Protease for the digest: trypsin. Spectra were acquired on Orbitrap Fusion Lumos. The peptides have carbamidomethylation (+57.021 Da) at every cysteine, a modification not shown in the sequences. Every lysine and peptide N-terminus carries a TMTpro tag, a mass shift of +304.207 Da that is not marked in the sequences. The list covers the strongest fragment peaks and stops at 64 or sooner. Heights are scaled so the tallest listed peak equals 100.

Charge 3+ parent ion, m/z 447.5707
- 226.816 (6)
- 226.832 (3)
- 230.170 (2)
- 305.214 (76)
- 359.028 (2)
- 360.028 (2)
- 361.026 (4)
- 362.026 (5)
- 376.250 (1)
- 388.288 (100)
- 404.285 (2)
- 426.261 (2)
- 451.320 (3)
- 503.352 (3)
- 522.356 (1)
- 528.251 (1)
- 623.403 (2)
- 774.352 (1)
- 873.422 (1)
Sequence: VVYM[Oxidation]HSER
Estimated probability: 90%
Modified residues: oxidation on M4 | Molecular formula: C52[13C]7H94N14[15N]2O17S | Explained intensity: 39% | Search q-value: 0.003 | Order not shown by the fragments: Y3-M4, H5-R8
Explained peaks:
- cleaved tag, 305.214
- b_1, 404.285
- b_2, 503.352
- y_4, 528.251
- y_6-CH4SO, 774.352
- y_7-CH4SO, 873.422